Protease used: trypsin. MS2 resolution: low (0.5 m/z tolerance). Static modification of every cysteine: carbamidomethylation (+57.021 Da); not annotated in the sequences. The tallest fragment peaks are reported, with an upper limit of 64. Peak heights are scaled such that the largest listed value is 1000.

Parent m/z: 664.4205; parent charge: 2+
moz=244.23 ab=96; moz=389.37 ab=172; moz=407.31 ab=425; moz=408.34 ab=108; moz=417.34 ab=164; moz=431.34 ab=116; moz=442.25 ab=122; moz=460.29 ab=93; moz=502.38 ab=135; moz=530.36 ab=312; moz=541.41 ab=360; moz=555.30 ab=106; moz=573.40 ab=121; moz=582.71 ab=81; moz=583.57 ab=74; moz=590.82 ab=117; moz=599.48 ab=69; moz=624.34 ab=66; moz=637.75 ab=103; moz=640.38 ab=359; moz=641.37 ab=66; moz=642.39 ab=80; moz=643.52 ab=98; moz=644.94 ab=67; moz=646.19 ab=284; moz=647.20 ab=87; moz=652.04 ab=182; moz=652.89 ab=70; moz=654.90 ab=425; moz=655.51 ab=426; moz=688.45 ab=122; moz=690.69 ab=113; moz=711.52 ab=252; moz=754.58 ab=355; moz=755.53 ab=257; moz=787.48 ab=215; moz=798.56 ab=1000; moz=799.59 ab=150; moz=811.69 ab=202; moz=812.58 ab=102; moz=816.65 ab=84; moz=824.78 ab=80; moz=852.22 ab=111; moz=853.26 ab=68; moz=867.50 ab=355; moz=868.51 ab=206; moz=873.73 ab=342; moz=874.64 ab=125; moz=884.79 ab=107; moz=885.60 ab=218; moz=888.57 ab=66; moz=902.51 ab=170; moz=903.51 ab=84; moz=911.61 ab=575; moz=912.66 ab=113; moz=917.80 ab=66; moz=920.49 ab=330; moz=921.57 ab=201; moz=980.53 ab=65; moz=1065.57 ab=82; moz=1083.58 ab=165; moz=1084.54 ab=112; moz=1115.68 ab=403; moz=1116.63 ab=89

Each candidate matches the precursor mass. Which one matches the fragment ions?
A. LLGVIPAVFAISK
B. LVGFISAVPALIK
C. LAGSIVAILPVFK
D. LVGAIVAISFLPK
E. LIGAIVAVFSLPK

LVGFISAVPALIK (B).

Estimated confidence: 0.99
Assigned peaks: a4 at 389.37 | b4 at 417.34 | a5 at 502.38 | b5 at 530.36 | y5 at 541.41 | y6 at 640.38 | y6 isotope at 641.37 | parent-H2O++ at 655.51 | b7 at 688.45 | y7 at 711.52 | b8 at 787.48 | y8 at 798.56 | y8 isotope at 799.59 | y9 at 911.61 | y9 isotope at 912.66 | y11 at 1115.68 | y11 isotope at 1116.63